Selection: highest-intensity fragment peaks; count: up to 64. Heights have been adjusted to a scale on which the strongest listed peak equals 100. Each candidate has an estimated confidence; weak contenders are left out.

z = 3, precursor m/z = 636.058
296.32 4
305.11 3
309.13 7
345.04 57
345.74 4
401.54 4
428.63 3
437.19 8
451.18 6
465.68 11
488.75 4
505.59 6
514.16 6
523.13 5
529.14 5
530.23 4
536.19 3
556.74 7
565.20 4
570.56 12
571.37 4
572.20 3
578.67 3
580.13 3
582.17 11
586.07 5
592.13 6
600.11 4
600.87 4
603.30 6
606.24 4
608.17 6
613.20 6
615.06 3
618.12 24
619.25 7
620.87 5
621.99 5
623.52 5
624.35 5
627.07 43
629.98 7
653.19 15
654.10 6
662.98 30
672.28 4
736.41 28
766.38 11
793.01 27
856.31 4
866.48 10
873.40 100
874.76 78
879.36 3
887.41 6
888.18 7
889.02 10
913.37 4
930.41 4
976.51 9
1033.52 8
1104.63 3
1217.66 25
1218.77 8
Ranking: {"[+304.2071]-RLDLAGPLLAFLFR": "almost certain"}
PTMs: a TMTpro tag on the N-terminus | Intensity explained: 60% | Backbone bonds with an ion: 10 of 13 | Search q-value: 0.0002 | Residues the ladder does not order: R1-D3, P7-L8
Identified fragments:
b5	873.40
b3^2	345.04
b9^2	627.07
b10^2	662.98
b11^2	736.41
b12^2	793.01
y11	1217.66
y5	653.19
b8^2	570.56
y6	766.38
y4	582.17
b6^2	465.68
b13^2	866.48
y8	976.51
y11 M+1	1218.77
b5^2	437.19
y9	1033.52
y5 M+1	654.10
y8^2	488.75
y4-17	565.20
b3-17	672.28
b6	930.41
y10	1104.63
y2-17	305.11

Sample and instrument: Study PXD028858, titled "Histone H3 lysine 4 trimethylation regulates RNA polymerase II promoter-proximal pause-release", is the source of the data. Origin (species): Mus musculus. The sample: strain: E14 embryonic stem cells, DPY30-mAID; material: cells; extract: immunoprecipitate; mixed conditions: vehicle (DMSO) 0 h and auxin 8 h; anti-RNA polymerase II and IgG control pull-downs. Digested with trypsin. Acquisition details: instrument Orbitrap Fusion Lumos, fragmentation CID. MS2 resolution: low (0.5 m/z tolerance).